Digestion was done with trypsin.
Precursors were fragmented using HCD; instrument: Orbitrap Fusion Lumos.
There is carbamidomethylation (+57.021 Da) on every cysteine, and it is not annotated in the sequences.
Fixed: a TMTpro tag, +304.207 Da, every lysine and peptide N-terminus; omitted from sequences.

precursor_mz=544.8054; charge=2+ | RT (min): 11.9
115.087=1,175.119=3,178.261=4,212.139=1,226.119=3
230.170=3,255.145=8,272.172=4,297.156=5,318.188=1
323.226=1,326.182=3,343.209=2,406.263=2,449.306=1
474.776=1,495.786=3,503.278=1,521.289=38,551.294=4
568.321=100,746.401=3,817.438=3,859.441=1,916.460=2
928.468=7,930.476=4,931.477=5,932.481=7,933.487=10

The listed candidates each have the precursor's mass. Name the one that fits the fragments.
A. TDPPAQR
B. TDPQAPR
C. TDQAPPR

B.

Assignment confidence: 99%
Marked peaks: y1 = 175.119, y2 = 272.172, y3 = 343.209, y5 = 568.321, b1 = 406.263, b2 = 521.289, b4 = 746.401, b5 = 817.438, y2-NH3 = 255.145, y3-NH3 = 326.182, y5-NH3 = 551.294, b2-H2O = 503.278, int PQ = 226.119, int PQA = 297.156